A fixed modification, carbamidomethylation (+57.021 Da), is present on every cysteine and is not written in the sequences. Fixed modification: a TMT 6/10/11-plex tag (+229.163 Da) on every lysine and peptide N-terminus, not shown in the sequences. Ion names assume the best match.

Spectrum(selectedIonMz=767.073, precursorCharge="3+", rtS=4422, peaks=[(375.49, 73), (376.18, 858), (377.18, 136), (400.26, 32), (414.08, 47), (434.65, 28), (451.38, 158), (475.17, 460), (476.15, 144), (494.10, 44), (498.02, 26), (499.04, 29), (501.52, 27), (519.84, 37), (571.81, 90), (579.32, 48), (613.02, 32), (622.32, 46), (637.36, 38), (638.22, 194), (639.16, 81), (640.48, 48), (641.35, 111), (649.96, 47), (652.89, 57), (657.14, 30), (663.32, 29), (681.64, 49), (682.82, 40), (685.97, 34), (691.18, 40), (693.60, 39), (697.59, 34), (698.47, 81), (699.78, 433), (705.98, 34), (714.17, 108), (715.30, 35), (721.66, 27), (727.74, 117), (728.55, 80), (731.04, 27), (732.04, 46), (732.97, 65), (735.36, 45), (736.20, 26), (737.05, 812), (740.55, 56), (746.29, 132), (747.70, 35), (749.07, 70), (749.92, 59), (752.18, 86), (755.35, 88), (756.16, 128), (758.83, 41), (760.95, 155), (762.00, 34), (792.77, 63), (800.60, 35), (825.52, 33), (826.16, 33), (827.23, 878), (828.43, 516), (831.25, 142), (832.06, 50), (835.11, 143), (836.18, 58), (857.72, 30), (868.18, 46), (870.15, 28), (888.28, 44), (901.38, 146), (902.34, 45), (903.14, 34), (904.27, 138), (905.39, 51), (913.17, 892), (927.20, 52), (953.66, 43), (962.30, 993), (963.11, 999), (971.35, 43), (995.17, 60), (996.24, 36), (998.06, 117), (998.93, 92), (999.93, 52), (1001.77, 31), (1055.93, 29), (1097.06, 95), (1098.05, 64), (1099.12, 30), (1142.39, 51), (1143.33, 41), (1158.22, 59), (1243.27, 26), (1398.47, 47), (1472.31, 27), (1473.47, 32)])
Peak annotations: 376.18 (y1+ +K), 475.17 (y2+ +V), 638.22 (y3+ +Y), 652.89 (y8++), 737.05 (y10++ +PA), 400.26 (b2+ +AV), 657.14 (b4+ +QE), 714.17 (b5+ +G), 827.23 (b6+ +I), 1142.39 (b9+ +PAF), 571.81 (b9++), 831.25 (b13++), 913.17 (b14++ +Y), 962.30 (b15++ +V), 727.74 (y10-H2O++), 904.27 (b14-H2O++ or b14-NH3++), 760.95 (precursor-H2O+++), 377.18 (y1+ isotope), 476.15 (y2+ isotope), 715.30 (b5+ isotope), 1143.33 (b9+ isotope)
Candidate: AVQEGIPAFTCEEYVK
Reliability: 0.99
Chemical formula: C98[13C]8H165N21[15N]2O31S | Calculated mass: 2298.1972 Da | Matched intensity: 51% | Bonds covered: 9 of 15 | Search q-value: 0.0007 | Protein match: Exosome complex exonuclease RRP44 (Dis3, Q9CSH3) | Taxon: Mus musculus | Measured neutral mass: 2298.197 Da | Order not fixed by the main ion series: A1-V2, Q3-E4, P7-A8, T10-E13

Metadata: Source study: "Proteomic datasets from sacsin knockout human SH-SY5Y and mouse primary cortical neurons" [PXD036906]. Taxonomy: Mus musculus. Protein digestion was performed with trypsin. The spectra were recorded with CID fragmentation. Fragment tolerance: 0.5 m/z.